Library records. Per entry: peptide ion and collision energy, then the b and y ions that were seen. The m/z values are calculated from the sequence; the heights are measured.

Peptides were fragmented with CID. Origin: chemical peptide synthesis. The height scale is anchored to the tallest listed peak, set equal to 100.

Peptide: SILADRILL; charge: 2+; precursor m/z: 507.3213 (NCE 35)
• [201.123,30] "b2"
• [245.186,25] "y2"
• [314.207,20] "b3"
• [315.203,2] "y5^2"
• [328.690,1] "b6^2"
• [350.721,1] "y6^2"
• [358.270,3] "y3"
• [385.232,25] "b7^2"
• [385.245,25] "b4"
• [407.263,43] "y7^2"
• [441.774,100] "b8^2"
• [463.805,1] "y8^2"
• [500.271,1] "b5"
• [514.371,4] "y4"
• [629.398,25] "y5"
• [656.373,7] "b6"
• [700.435,44] "y6"
• [769.457,66] "b7"
• [813.519,84] "y7"
• [882.541,52] "b8"

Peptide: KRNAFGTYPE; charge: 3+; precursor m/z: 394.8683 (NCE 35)
• [143.105,1] "b2^2"
• [148.060,6] "y1"
• [200.127,1] "b3^2"
• [235.645,1] "b4^2"
• [245.113,43] "y2"
• [285.203,1] "b2"
• [309.180,1] "b5^2"
• [337.690,1] "b6^2"
• [399.246,1] "b3"
• [408.177,1] "y3"
• [469.746,52] "b8^2"
• [470.283,100] "b4"
• [518.272,64] "b9^2"
• [527.751,7] "y9^2"
• [566.246,1] "y5"
• [617.352,1] "b5"
• [674.373,1] "b6"
• [713.314,1] "y6"
• [775.421,1] "b7"
• [784.351,1] "y7"
• [898.394,1] "y8"
• [938.484,1] "b8"

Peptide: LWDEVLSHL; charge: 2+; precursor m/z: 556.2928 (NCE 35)
• [269.161,5] "y2"
• [300.171,42] "b2"
• [356.193,15] "y3"
• [415.198,11] "b3"
• [469.277,26] "y4"
• [490.745,39] "b8^2"
• [499.751,6] "y8^2"
• [544.240,7] "b4"
• [568.345,10] "y5"
• [643.309,12] "b5"
• [697.388,12] "y6"
• [756.393,8] "b6"
• [812.415,100] "y7"
• [843.425,2] "b7"
• [980.484,5] "b8"
• [998.494,5] "y8"

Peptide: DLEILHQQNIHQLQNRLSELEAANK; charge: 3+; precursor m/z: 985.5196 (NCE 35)
• [323.182,1] "y6^2"
• [332.193,2] "y3"
• [358.161,10] "b3"
• [361.198,1] "b6^2"
• [403.230,8] "y4"
• [425.227,1] "b7^2"
• [431.219,1] "y8^2"
• [471.245,10] "b4"
• [489.256,1] "b8^2"
• [532.273,3] "y5"
• [546.278,1] "b9^2"
• [565.812,1] "y10^2"
• [584.329,5] "b5"
• [622.833,2] "y11^2"
• [645.357,7] "y6"
• [671.349,2] "b11^2"
• [686.863,3] "y12^2"
• [721.388,13] "b6"
• [735.378,7] "b12^2"
• [743.405,4] "y13^2"
• [774.399,3] "y7"
• [791.920,14] "b13^2"
• [807.434,11] "y14^2"
• [849.446,11] "b7"
• [855.950,3] "b14^2"
• [861.431,8] "y8"
• [875.963,37] "y15^2"
• [912.971,4] "b15^2"
• [932.505,8] "y16^2"
• [977.505,1] "b8"
• [989.527,1] "y17^2"
• [991.022,3] "b16^2"
• [1047.564,7] "b17^2"
• [1053.556,24] "y18^2"
• [1091.080,4] "b18^2"
• [1091.548,9] "b9"
• [1117.585,39] "y19^2"
• [1130.616,2] "y10"
• [1155.601,19] "b19^2"
• [1186.115,100] "y20^2"
• [1204.632,14] "b10"
• [1212.143,16] "b20^2"
• [1242.657,45] "y21^2"
• [1244.659,5] "y11"
• [1276.664,43] "b21^2"
• [1299.199,6] "y22^2"
• [1312.183,23] "b22^2"
• [1341.691,7] "b11"
• [1347.702,32] "b23^2"
• [1363.720,3] "y23^2"
• [1372.718,2] "y12"
• [1469.750,5] "b12"
• [1485.802,3] "y13"
• [1582.834,2] "b13"
• [1613.861,2] "y14"
• [1710.892,1] "b14"
• [1750.919,1] "y15"
• [1824.935,1] "b15"
• [1864.004,1] "y16"
• [1978.047,1] "y17"